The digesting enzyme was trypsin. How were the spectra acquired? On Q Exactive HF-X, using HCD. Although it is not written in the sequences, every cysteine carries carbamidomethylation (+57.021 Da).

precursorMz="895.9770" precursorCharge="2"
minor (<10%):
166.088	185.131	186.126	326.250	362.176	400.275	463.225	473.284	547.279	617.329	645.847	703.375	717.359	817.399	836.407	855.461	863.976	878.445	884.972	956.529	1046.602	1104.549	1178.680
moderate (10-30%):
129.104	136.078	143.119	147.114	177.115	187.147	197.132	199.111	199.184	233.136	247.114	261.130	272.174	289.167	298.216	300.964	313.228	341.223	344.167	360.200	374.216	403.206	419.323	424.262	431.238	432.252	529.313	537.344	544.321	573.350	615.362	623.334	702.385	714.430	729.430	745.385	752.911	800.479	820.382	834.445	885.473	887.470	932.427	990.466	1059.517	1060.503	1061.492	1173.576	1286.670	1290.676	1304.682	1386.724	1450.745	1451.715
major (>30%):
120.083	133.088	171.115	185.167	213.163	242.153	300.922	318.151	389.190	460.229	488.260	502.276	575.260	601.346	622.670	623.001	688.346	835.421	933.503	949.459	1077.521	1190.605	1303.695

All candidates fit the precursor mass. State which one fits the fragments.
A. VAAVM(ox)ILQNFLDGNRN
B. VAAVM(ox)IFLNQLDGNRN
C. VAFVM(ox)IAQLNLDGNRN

VAAVM(ox)ILQNFLDGNRN (A). Ion types: b and y; matched: 17 for A, 12 for B and 6 for C.

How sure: confident
Peak labels: y2 +RN at 289.17, y3 +N at 403.21, y4 +G at 460.23, y5 +D at 575.26, y6 +L at 688.35, y7 +F at 835.42, y8 +N at 949.46, y9 +Q at 1077.52, y10 +L at 1190.61, y11 +I at 1303.70, y12 +M(ox) at 1450.75, b2 +VA at 171.12, b3 +A at 242.15, b4 +V at 341.22, b5 +M(ox) at 488.26, b6 +I at 601.35, b7 +L at 714.43, b9 +QN at 956.53, y7-18 at 817.40, y8-17 at 932.43, y9-18 at 1059.52, y9-17 at 1060.50, y10-17 at 1173.58, y11-17 at 1286.67, y12-64 at 1386.72, y12-17^2+ at 717.36, b5-64 at 424.26, b6-64 at 537.34, a2 at 143.12, a4 at 313.23, a6 at 573.35, parent-64^2+ at 863.98, parent-17^2+ at 887.47, M(ox)I-28 internal at 233.14, VM(ox) internal at 247.11, M(ox)I internal at 261.13, AVM(ox) internal at 318.15, VM(ox)I internal at 360.20, M(ox)IL internal at 374.22, AAVM(ox) internal at 389.19, AVM(ox)I internal at 431.24, VM(ox)IL internal at 473.28, M(ox)ILQ internal at 502.28, immonium F at 120.08